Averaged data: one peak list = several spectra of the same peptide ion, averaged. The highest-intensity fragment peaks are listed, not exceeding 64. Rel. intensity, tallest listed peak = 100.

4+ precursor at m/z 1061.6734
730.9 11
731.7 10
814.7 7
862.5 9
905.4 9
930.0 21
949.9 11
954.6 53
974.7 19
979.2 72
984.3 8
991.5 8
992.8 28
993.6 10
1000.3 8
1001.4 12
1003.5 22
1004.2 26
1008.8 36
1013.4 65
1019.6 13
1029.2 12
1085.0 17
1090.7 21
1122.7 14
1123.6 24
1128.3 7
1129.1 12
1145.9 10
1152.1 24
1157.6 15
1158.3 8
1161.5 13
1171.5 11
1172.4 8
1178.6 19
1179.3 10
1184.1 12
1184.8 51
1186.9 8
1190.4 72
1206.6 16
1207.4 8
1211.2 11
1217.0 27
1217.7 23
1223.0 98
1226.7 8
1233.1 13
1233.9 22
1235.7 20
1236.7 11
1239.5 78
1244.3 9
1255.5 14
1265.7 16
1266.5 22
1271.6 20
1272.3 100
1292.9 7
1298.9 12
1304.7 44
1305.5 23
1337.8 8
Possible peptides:
#1 FS(ph)VFDSDDNS(ph)EEEIENKDLNES(ph)PKNEPDIVYEEK (30%)
#2 FSVFDS(ph)DDNS(ph)EEEIENKDLNES(ph)PKNEPDIVYEEK (30%)
#3 FS(ph)VFDS(ph)DDNSEEEIENKDLNES(ph)PKNEPDIVYEEK (25%)
The fragments leave the site open.
Peak identities (best match): 1190.4 [y29^3]; 1235.7 [y10 or y20^2]; 1186.9 [y20-H3PO4^2]; 814.7 [y13^2]

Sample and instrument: Source organism: Plasmodium falciparum. Fragmentation technique: CID. Expect fragment mass errors of up to 0.5 m/z.